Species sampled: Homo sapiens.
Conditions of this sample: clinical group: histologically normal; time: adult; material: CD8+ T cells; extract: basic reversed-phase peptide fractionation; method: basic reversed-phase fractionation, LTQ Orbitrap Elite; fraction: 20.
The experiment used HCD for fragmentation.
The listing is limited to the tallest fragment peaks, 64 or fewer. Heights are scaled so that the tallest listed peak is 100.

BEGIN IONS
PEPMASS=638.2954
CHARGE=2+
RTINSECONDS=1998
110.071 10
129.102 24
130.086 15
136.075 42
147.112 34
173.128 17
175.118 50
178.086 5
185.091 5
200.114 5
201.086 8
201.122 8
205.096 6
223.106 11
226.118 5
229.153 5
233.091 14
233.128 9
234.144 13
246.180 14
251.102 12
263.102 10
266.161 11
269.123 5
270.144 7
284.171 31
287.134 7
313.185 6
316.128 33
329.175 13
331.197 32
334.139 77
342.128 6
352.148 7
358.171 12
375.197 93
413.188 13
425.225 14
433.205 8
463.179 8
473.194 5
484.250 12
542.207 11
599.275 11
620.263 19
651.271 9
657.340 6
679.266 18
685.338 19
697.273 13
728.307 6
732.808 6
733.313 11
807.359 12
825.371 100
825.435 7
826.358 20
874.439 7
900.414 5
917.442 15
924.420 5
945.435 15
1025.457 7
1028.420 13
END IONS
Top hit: YSTVPEDAEHK (prob. 0.99)
Modified residues: none | Molecular formula: C55H82N14O21 | Error: -1.3 ppm | Matched intensity: 45% | Source protein: Dedicator of cytokinesis protein 10 (DOCK10, Q96BY6) | Position in protein: 93-103 | Species: Homo sapiens | Precursor neutral mass: 1274.576 Da | Order not fixed by the main ion series: Y1-S2, P5-E6, A8-E9
Fragment assignments:
- 147.112: y(1)
- 284.171: y(2)
- 484.250: y(4)
- 599.275: y(5)
- 825.371: y(7)
- 413.188: y(7)++
- 251.102: b(2)
- 352.148: b(3)
- 129.102: y(1)-H2O
- 130.086: y(1)-NH3
- 266.161: y(2)-H2O
- 807.359: y(7)-H2O
- 233.091: b(2)-H2O
- 334.139: b(3)-H2O
- 433.205: b(4)-H2O
- 223.106: a(2)
- 342.128: internal-PED
- 542.207: internal-PEDAE
- 679.266: internal-PEDAEH
- 110.071: imm(H)
- 136.075: imm(Y)